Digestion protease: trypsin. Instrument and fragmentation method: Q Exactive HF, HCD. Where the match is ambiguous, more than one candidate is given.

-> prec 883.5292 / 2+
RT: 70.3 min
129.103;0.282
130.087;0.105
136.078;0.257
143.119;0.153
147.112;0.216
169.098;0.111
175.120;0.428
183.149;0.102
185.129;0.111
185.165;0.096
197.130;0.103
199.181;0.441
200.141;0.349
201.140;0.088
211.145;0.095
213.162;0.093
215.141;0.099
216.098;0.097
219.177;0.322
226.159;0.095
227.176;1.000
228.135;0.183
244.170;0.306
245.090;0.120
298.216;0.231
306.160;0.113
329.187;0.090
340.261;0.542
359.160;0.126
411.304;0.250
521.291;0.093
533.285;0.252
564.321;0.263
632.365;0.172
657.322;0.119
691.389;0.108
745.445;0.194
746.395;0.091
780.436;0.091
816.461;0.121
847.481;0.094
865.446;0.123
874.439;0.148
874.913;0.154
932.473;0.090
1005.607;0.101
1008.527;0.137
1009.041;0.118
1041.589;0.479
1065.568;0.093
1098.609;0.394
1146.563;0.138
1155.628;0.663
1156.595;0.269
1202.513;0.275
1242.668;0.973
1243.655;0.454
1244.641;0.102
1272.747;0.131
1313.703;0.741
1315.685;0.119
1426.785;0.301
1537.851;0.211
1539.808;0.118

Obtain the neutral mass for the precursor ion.
Taking the proton mass 1.00728 off the m/z and then multiplying by 2 gives 1765.044 Da.

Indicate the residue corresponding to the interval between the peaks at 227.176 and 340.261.
gap=113.085; residue=leucine or isoleucine (L/I); residue mass=113.084

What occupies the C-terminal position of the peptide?
Arginine, written R.

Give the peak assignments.
| m/z | ion |
|---|---|
| 227.176 | b_2 |
| 1242.668 | y_12 |
| 1313.703 | y_13 |
| 1155.628 | y_11 |
| 340.261 | b_3 |
| 1041.589 | y_9 |
| 199.181 | a_2 |
| 175.120 | y_1 |
| 1098.609 | y_10 |
| 200.141 | int. NI-CO |
| 1426.785 | y_14 |
| 533.285 | y_4 |
| 745.445 | y_6 |
| 228.135 | int. NI |
| 632.365 | y_5 |
| 306.160 | y_2 |
| 185.129 | int. LA |
| 216.098 | int. ASG |
| 185.165 | int. LV-CO |
| 213.162 | int. LV |
| 521.291 | y_9++ |

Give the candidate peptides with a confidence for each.
LIILASGGPQALVNIMR [secure, 99%]

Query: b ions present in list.
b2 and b3.

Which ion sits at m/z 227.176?
The ion at m/z 227.176 is b_2, corresponding to the first 2 residues (LI), charge 1+.

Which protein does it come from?
Catenin beta-1 (CTNNB1, P35222), residues 313 to 329.